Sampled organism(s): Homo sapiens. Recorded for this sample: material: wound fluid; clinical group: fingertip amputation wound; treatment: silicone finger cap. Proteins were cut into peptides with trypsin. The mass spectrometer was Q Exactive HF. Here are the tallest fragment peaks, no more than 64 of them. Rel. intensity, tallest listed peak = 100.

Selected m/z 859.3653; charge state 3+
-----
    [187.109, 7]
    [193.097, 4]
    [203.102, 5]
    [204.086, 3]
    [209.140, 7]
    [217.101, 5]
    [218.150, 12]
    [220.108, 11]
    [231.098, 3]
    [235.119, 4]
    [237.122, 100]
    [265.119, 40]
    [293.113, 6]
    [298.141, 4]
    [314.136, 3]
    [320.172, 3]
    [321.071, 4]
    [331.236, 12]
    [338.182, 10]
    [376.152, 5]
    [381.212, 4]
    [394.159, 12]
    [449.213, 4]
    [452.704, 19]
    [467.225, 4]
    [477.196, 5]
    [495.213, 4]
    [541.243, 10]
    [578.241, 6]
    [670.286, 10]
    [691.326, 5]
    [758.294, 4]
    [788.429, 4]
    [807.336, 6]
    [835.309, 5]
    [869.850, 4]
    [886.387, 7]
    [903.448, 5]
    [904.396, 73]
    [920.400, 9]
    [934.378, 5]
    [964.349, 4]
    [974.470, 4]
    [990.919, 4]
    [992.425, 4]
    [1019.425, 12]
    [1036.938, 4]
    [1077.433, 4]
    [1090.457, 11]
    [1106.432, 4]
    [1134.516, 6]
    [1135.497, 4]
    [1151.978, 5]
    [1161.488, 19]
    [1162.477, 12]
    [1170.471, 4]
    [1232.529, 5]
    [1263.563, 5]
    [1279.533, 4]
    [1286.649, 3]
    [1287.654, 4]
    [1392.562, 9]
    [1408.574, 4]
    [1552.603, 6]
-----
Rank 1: TYETTLEK(+58.01)C(+57.02)C(+57.02)AAADPHEC(+57.02)YAK, 0.75
What each peak is: 237.122 = a2; 904.396 = y7; 265.119 = b2; 452.704 = y7^2+; 1161.488 = y10; 394.159 = b3; 1019.425 = y8; 218.150 = y2; 1090.457 = y9; 541.243 = y4; 670.286 = y5; 1392.562 = y12; 886.387 = y7-H2O; 293.113 = int(YE); 807.336 = y6; 578.241 = b5-H2O; 1552.603 = y13; 376.152 = b3-H2O; 1232.529 = y11; 203.102 = int(TT); 477.196 = b4-H2O; 934.378 = y15^2+; 691.326 = b6-H2O; 869.850 = y14^2+; 235.119 = int(PH); 758.294 = int(PHEC(+57.02)YA); 381.212 = y3; 990.919 = y16^2+; 321.071 = int(C(+57.02)C(+57.02)); 495.213 = b4; 231.098 = int(ET)